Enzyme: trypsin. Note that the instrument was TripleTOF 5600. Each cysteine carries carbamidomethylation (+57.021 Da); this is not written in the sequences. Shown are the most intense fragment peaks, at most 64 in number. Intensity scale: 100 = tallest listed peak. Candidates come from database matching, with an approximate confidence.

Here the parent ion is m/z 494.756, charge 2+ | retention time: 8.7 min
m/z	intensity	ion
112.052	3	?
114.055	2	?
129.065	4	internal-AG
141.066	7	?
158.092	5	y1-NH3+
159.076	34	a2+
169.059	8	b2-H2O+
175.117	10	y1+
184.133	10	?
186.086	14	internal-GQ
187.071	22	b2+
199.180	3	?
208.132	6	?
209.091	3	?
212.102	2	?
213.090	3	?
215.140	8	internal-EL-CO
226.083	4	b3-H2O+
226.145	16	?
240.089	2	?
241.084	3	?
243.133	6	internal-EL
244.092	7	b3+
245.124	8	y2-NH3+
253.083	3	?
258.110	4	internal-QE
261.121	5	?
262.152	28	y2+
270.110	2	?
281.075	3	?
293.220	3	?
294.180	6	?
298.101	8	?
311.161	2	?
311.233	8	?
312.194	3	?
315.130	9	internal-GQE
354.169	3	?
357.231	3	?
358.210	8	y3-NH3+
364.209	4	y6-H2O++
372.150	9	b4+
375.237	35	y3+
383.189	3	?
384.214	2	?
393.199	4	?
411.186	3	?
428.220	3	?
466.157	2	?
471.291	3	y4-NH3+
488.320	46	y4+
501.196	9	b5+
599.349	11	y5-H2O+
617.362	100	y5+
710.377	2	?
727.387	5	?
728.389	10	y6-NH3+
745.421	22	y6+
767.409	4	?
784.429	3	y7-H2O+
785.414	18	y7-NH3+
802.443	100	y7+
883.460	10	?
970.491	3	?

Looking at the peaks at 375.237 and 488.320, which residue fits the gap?
With a residue mass of 113.084, leucine or isoleucine (L/I) matches the gap of 113.083.

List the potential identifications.
DAGQELLSR
Confidence in the match: confident

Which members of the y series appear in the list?
y1, y2, y3, y4, y5, y6 and y7.

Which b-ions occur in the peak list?
b2, b3, b4 and b5.

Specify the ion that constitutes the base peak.
The annotation at m/z 617.362 is y5+, which stands for the last 5 residues (ELLSR), charge 1+.